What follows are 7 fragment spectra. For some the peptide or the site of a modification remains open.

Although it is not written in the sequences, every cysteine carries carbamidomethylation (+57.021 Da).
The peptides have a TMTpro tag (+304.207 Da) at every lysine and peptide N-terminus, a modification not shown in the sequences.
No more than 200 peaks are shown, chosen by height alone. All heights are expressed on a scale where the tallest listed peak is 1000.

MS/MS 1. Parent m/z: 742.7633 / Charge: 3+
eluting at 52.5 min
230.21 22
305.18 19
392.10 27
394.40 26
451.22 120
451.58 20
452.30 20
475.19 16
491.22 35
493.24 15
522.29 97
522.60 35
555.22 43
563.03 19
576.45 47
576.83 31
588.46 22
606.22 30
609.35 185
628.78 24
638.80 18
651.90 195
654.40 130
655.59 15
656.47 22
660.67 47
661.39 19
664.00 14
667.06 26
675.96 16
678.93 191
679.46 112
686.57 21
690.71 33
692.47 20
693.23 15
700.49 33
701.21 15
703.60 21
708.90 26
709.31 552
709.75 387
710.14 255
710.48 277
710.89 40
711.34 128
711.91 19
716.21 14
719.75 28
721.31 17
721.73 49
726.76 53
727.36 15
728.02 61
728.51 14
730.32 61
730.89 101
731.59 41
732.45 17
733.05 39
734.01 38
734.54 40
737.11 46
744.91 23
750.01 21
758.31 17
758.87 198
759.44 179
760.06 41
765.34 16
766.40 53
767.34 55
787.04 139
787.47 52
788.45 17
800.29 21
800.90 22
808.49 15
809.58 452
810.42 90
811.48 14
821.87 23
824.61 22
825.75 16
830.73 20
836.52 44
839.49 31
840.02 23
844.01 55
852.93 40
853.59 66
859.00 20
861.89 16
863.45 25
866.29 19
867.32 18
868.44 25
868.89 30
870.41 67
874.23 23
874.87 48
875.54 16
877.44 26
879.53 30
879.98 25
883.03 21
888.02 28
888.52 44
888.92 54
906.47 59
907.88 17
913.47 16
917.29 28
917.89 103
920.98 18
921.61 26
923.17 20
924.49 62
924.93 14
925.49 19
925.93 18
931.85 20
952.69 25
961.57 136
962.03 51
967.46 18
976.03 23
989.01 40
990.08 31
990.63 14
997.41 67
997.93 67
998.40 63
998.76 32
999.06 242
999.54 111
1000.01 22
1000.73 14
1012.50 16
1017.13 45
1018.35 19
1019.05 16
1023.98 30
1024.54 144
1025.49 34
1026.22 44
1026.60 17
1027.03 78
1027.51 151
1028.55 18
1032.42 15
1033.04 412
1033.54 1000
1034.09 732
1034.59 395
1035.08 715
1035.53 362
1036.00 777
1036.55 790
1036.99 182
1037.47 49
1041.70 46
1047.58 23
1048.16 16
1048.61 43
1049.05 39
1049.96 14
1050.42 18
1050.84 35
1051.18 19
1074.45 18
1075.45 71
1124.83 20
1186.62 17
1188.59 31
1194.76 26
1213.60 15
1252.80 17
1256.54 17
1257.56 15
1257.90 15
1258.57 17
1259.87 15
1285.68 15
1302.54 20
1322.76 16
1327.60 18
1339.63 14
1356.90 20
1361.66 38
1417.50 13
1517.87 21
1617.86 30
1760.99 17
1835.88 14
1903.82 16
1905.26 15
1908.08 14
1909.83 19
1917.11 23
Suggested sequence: SYVSEKDVTSAK [firm, 99%]
Theoretical neutral mass: 2225.2725 Da; Explained intensity: 18%; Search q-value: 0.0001; Residues the ladder does not order: S4-E5
Ion assignments: 451.22 (y1) | 522.29 (y2) | 555.22 (b2) | 609.35 (y3) | 651.90 (b6^2) | 654.40 (b3) | 655.59 (b3 13C) | 678.93 (y7^2) | 709.31 (b7^2) | 758.87 (b8^2) | 787.04 (y9^2) | 809.58 (y5 or b9^2) | 836.52 (y10^2) | 870.41 (b5) | 888.52 (b11^2) | 917.89 (y11^2) | 924.49 (y6) | 1356.90 (y7) | 1617.86 (b9)

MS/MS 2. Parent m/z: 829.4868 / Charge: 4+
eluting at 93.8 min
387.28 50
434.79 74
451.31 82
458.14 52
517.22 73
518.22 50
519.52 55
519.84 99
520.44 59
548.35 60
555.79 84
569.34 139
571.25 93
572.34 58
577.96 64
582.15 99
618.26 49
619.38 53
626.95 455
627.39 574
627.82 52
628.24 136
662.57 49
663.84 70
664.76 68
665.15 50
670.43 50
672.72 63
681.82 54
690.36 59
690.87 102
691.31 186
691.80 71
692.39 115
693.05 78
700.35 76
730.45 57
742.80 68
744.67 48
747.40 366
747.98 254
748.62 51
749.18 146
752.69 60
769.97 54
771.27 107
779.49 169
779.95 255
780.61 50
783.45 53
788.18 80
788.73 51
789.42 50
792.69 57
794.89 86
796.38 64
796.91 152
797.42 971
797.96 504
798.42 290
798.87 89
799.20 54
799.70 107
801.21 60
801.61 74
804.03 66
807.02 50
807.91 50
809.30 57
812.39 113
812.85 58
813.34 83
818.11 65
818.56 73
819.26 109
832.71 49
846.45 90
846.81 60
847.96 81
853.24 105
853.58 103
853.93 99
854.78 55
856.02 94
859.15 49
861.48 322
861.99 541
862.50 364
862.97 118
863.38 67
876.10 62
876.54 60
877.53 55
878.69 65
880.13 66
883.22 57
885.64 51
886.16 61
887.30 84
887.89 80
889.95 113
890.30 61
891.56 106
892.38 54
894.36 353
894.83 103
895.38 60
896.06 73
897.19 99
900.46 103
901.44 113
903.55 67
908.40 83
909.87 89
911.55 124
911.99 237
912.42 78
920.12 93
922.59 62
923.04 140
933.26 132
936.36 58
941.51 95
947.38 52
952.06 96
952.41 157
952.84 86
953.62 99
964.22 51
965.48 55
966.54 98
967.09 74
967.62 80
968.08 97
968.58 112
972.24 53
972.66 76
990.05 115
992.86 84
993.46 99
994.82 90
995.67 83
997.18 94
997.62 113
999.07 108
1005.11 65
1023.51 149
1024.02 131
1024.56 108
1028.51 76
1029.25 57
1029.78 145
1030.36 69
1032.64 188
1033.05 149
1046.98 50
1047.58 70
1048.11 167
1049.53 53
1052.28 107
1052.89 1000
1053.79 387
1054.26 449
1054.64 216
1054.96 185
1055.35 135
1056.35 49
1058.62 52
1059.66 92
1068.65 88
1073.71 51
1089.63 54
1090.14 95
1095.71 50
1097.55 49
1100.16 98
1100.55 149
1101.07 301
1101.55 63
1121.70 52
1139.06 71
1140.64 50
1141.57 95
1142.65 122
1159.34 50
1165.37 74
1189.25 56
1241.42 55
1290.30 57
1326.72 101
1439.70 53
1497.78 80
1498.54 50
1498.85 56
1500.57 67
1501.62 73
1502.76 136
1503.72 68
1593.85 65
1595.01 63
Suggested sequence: KMGLVDQLVEPLGPGLKPPEER [firm, 99%]
Theoretical neutral mass: 3313.9254 Da; Explained intensity: 16%; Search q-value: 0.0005; Residues the ladder does not order: K1-L4, V5-D6, P11-L12, P14-L16, P18-R22
Ion assignments: 519.84 (b4^2) | 626.95 (b6^2) | 627.39 (y5) | 690.87 (b7^2) | 747.40 (b8^2) | 797.96 (y12^2) | 861.48 (b10^2) | 861.99 (y13^2) | 911.55 (y14^2) | 966.54 (b12^2) | 968.08 (y15^2) | 1059.66 (y6) | 1326.72 (y9) | 1593.85 (y12) | 1595.01 (y12 13C)

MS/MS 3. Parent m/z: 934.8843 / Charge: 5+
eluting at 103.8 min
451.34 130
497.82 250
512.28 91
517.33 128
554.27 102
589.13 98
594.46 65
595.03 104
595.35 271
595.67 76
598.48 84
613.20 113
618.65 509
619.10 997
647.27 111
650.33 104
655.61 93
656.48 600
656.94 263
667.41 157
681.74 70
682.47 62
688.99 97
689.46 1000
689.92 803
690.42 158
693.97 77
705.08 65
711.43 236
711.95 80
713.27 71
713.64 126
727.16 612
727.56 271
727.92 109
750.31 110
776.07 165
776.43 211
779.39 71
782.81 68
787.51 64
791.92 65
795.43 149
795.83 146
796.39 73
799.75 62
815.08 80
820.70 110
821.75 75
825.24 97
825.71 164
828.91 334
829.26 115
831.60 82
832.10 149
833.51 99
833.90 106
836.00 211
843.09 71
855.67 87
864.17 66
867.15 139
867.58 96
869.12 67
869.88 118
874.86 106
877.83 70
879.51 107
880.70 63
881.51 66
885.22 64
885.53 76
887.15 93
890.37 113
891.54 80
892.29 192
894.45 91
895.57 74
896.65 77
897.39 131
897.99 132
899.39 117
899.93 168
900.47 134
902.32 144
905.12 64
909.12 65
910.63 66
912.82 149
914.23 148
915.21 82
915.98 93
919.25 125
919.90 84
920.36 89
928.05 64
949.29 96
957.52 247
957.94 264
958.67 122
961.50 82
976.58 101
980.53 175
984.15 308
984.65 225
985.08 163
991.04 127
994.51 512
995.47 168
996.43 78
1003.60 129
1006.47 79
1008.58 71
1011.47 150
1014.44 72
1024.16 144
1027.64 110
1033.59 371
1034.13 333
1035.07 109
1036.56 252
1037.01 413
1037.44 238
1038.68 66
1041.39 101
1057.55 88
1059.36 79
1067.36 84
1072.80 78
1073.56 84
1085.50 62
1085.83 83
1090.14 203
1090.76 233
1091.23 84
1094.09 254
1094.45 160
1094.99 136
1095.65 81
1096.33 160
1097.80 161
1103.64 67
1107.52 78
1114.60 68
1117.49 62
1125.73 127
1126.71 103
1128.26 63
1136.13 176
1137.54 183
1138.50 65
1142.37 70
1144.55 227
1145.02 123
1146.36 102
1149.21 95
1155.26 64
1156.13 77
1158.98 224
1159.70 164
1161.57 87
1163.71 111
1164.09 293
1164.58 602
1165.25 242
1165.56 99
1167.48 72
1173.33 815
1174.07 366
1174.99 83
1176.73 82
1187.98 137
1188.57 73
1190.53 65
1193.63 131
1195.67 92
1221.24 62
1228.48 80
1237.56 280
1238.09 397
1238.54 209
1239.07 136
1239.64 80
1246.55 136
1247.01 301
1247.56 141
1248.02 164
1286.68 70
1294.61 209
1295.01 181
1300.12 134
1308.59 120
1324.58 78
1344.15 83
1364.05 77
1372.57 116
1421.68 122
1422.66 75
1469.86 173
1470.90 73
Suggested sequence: QVFAENKDEIALVLFGTDGTDNPLSGGDQYQNITVHR [good, 90%]
Theoretical neutral mass: 4669.3909 Da; Explained intensity: 10%; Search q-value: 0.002; Residues the ladder does not order: Q1-A4, N6-L12, G19-Y30, Q31-I33, T34-R37
Ion assignments: 512.28 (y4) | 750.31 (b4) | 867.58 (y7) | 879.51 (b5) | 880.70 (b5 13C) | 984.15 (b12^2) | 1033.59 (b13^2) | 1036.56 (y19^2) | 1094.09 (y20^2) | 1144.55 (y21^2) | 1173.33 (y22^2) | 1247.01 (y23^2)

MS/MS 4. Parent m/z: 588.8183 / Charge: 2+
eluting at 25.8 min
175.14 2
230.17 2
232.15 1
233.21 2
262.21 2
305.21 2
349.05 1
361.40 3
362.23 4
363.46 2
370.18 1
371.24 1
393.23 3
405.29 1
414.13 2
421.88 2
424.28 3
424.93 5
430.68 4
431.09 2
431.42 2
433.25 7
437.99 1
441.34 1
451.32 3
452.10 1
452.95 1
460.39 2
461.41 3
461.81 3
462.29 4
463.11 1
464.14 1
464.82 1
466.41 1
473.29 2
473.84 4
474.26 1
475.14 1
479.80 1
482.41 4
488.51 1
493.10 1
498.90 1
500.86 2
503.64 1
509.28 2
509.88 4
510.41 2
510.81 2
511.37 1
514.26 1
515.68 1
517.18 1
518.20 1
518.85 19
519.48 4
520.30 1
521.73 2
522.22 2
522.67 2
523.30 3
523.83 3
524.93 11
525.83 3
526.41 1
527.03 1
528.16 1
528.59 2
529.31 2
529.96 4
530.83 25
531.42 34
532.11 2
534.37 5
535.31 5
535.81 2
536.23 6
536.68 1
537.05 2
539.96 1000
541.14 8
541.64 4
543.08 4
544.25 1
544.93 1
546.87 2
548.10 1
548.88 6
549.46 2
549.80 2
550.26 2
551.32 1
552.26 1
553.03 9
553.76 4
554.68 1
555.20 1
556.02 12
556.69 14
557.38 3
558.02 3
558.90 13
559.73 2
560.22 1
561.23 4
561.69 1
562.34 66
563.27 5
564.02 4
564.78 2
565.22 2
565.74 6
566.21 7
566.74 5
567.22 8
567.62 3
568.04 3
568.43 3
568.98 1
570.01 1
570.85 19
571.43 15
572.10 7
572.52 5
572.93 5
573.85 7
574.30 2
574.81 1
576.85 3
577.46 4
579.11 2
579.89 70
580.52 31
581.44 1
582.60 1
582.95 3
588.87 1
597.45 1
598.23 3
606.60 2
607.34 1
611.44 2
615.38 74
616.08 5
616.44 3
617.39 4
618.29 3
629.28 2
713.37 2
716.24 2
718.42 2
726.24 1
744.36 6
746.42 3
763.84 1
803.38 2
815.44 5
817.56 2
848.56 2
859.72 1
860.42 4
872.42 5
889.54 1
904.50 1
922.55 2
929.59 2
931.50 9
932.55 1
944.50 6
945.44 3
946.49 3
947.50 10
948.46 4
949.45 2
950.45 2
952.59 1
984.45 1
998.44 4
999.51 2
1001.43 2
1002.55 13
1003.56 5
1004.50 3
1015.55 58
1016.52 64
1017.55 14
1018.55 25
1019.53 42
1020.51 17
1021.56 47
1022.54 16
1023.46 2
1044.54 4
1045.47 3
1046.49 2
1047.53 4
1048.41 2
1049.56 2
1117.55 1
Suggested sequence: GAEPSGGAAR [tentative, 60%]
Ion assignments: 562.34 (b3) | 563.27 (b3 13C) | 579.89 (prec-H2O^2) | 615.38 (y7)

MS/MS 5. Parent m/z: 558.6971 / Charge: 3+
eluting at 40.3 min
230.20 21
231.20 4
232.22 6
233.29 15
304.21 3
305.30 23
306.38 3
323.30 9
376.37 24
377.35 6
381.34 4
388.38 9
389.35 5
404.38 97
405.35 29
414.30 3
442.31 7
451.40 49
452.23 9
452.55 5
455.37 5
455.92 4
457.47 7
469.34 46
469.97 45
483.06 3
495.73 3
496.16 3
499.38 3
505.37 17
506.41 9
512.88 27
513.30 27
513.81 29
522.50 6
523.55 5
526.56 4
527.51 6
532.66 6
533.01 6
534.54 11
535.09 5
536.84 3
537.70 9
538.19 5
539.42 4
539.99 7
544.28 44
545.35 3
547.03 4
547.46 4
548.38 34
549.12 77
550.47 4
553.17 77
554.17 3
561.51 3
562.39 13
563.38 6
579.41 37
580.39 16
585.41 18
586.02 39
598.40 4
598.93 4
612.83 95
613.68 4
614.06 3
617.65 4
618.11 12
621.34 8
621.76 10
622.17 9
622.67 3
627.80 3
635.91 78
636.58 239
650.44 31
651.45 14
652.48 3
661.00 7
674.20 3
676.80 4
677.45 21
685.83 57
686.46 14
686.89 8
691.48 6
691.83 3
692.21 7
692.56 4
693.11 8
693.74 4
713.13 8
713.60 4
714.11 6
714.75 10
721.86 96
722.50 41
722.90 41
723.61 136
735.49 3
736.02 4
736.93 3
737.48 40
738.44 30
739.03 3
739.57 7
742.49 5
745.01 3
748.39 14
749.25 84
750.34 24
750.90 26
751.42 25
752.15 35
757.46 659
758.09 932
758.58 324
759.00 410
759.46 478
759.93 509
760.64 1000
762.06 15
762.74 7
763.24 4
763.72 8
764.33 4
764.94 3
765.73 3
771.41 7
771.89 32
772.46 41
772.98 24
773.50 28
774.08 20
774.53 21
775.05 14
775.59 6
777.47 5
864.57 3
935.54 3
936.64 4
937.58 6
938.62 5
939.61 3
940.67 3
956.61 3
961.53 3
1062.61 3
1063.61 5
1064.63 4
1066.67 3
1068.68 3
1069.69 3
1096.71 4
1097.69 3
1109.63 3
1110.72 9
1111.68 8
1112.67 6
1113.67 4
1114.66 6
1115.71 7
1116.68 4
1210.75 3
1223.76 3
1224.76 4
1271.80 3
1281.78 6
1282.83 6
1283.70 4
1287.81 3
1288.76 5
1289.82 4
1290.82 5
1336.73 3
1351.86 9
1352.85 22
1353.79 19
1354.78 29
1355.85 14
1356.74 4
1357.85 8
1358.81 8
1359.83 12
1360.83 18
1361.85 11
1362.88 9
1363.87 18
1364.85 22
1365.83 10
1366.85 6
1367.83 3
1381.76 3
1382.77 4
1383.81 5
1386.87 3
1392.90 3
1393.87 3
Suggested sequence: VTKSAQK [good, 90%]
Theoretical neutral mass: 1673.0657 Da; Explained intensity: 9%; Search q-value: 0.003; Residues the ladder does not order: T2-K3
Ion assignments: 376.37 (a1) | 404.38 (b1) | 405.35 (b1 13C) | 451.40 (y1) | 452.23 (y1 13C) | 469.34 (b3^2) | 512.88 (b4^2) | 548.38 (b5^2) | 579.41 (y2) | 580.39 (y2 13C) | 612.83 (b6^2) | 635.91 (y6^2) | 650.44 (y3) | 651.45 (y3 13C) | 737.48 (y4)

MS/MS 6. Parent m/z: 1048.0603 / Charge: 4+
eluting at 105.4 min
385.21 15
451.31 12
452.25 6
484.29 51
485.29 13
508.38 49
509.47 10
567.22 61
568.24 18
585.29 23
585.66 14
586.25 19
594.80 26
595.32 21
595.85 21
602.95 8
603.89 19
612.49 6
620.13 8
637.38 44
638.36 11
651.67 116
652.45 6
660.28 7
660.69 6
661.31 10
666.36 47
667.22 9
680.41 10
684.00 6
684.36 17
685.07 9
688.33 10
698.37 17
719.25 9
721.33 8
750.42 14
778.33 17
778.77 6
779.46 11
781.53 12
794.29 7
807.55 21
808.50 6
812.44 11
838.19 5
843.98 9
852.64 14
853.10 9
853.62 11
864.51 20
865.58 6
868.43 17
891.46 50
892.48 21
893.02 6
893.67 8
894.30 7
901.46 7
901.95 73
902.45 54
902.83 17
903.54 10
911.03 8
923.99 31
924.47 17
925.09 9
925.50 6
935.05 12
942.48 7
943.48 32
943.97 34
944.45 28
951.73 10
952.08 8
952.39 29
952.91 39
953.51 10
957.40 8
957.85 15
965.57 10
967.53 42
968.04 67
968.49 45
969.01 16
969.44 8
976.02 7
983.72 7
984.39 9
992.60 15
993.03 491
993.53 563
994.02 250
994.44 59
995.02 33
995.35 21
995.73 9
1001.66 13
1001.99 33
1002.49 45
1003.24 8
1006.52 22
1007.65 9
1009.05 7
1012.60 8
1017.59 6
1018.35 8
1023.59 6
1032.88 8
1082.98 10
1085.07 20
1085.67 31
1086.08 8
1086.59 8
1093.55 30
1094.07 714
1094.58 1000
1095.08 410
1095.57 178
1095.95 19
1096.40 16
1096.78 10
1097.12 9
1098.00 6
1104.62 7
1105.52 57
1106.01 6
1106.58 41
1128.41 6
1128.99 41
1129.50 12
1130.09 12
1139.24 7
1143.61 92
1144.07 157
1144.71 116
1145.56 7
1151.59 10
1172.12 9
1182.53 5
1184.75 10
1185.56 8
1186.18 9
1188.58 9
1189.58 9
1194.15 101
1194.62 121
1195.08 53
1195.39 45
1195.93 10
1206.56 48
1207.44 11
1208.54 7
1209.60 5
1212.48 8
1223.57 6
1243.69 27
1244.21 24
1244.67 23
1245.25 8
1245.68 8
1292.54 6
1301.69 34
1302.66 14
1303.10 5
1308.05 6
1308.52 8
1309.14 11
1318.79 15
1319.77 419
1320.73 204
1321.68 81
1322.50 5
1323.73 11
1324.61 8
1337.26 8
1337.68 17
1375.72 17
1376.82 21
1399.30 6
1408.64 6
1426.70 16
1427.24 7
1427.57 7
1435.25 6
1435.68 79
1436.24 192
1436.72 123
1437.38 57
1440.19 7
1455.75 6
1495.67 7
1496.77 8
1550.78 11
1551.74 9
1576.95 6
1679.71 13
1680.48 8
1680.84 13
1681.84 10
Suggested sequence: GEETGIDVTLPTGEVTVPGVSGDVSLPEIATGGLEGK [firm, 99%]
Theoretical neutral mass: 4188.2186 Da; Explained intensity: 31%; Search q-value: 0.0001; Residues the ladder does not order: G1-I6, P11-E14, P18-V20, G22-G32, G33-L34, G36-K37
Ion assignments: 508.38 (y2) | 509.47 (y2 13C) | 637.38 (y3) | 638.36 (y3 13C) | 807.55 (y5) | 808.50 (y5 13C) | 891.46 (b6) | 892.48 (b6 13C) | 923.99 (y16^2) | 967.53 (y17^2) | 1006.52 (b7) | 1007.65 (b7 13C) | 1094.58 (y20^2) | 1105.52 (b8) | 1144.07 (y21^2) | 1194.62 (y22^2) | 1206.56 (b9) | 1207.44 (b9 13C) | 1243.69 (y23^2) | 1301.69 (b10-H2O) | 1302.66 (b10-H2O 13C) | 1319.77 (b10) | 1320.73 (b10 13C) | 1436.24 (y27^2)

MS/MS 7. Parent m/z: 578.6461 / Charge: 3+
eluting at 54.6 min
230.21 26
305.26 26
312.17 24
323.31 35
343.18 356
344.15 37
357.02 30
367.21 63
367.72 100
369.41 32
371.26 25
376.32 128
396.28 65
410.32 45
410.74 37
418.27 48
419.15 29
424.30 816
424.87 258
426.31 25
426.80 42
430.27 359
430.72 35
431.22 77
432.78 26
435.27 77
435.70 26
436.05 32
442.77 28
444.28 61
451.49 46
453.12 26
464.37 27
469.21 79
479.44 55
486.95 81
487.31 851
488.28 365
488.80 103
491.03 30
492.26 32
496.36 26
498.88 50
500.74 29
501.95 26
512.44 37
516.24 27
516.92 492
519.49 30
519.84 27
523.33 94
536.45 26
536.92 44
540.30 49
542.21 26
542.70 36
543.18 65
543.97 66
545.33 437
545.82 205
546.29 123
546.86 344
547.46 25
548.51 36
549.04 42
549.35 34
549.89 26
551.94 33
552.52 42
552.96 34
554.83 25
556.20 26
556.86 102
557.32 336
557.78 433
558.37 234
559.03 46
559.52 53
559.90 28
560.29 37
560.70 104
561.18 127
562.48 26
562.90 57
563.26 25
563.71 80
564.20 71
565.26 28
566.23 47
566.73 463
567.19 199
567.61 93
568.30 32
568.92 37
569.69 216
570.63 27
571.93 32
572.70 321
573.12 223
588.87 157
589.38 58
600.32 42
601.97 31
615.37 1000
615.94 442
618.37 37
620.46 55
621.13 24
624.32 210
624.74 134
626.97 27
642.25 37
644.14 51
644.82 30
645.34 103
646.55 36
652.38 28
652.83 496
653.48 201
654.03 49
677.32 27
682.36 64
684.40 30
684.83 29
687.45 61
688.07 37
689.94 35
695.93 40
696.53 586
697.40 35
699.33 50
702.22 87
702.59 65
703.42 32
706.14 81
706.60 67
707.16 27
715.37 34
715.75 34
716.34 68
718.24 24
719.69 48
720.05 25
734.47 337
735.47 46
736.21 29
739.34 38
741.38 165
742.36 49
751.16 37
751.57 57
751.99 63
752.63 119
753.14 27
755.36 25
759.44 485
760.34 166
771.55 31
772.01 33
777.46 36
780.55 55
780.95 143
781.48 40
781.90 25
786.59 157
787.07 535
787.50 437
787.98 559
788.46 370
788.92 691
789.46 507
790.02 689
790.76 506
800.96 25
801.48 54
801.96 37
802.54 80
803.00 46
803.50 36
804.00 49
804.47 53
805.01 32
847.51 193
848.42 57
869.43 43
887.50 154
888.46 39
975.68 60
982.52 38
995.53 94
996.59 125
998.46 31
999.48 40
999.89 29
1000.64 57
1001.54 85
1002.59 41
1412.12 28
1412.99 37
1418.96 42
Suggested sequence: AFGPGLQGGSAGSPAR [firm, 99%]
Theoretical neutral mass: 1732.9181 Da; Explained intensity: 34%; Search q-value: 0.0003; Residues the ladder does not order: G3-G5, P14-R16
Ion assignments: 343.18 (y3) | 367.72 (b5^2) | 376.32 (b1) | 430.27 (y4) | 487.31 (y5) | 488.28 (y5 13C) | 516.92 (b8^2) | 523.33 (b2) | 545.33 (b9^2) | 558.37 (y6) | 572.70 (prec-H2O^3) | 588.87 (b10^2) | 615.37 (b11-H2O^2) | 624.32 (b11^2) | 645.34 (y7) | 652.83 (b12^2) | 696.53 (b13^2) | 734.47 (b5) | 735.47 (b5 13C) | 741.38 (y9-H2O) | 759.44 (y9) | 760.34 (y9 13C) | 847.51 (b6) | 848.42 (b6 13C) | 887.50 (y10) | 888.46 (y10 13C) | 975.68 (b7) | 1000.64 (y11)

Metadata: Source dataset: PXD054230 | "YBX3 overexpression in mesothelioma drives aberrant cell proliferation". In terms of species, the sample is from Homo sapiens. Digestion enzyme: trypsin. Mass spectrometer: Orbitrap Fusion Lumos. Fragmentation method: CID. Expect fragment mass errors of up to 0.5 m/z.